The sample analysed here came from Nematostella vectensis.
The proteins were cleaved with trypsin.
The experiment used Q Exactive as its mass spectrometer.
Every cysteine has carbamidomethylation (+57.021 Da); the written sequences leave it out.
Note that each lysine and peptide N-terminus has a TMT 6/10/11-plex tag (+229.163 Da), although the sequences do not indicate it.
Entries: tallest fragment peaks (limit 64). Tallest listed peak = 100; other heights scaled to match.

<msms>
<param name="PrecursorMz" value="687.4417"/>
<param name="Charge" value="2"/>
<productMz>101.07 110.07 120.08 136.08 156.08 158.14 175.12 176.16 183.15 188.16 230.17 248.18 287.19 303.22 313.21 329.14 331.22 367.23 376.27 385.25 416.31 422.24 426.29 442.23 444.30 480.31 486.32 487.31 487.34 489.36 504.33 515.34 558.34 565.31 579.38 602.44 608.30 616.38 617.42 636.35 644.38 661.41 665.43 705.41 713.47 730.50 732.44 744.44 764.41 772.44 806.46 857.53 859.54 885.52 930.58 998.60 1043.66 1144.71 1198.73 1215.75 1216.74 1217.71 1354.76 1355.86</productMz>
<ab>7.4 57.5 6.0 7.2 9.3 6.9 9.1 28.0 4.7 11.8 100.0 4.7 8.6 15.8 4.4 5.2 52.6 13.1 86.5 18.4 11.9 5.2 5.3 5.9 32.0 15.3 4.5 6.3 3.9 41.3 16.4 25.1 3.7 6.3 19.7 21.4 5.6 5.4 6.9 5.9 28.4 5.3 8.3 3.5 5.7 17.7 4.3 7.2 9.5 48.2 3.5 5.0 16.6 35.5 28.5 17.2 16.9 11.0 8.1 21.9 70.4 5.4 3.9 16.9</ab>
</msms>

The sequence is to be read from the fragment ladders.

The precursor is at m/z 687.4417, its charge is 2+, and its neutral mass is 1372.869 Da.

y ladder, starting at 19.018 for water plus a proton, read from the C-terminus:
y1 376.27: +357.25 = K(+229.16)
y2 489.36: +113.09 = L/I
y3 602.44: +113.08 = L/I
y4 730.50: +128.06 = Q
y5 859.54: +129.04 = E
y6 930.58: +71.04 = A
y7 1043.66: +113.08 = L/I
Between the last y ion and the whole peptide (MH+): 330.22 = T with the terminal +229.16

For the b series, read from the N-terminus and start from a proton (1.007):
b1 331.22: +330.21 = T with the terminal +229.16
b2 444.30: +113.08 = L/I
b3 515.34: +71.04 = A
b4 644.38: +129.04 = E
b5 772.44: +128.06 = Q
b6 885.52: +113.08 = L/I
b7 998.60: +113.08 = L/I
Interval from the last b ion to the full peptide (MH+ less H2O): 357.27 = K(+229.16)

Match: TIAEQIIK, calculated mass 1372.870 Da. Caveat: nothing in these steps tells L from I.

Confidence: 99%
Explained peaks: intact tag 230.17 | y1 376.27 | b1 331.22 | b5 772.44 | y2 489.36 | b6 885.52 | b2 444.30 | y6 930.58 | b4 644.38 | b3 515.34 | y3 602.44 | y4 730.50 | b7 998.60 | y7 1043.66 | y5 859.54 | a1 303.22 | a2 416.31 | imm Q 101.07 | a5 744.44 | internal-IAEQ 442.23 | y4-NH3 713.47 | a4 616.38 | b2-H2O 426.29 | internal-AEQ 329.14 | a6 857.53 | a3 487.34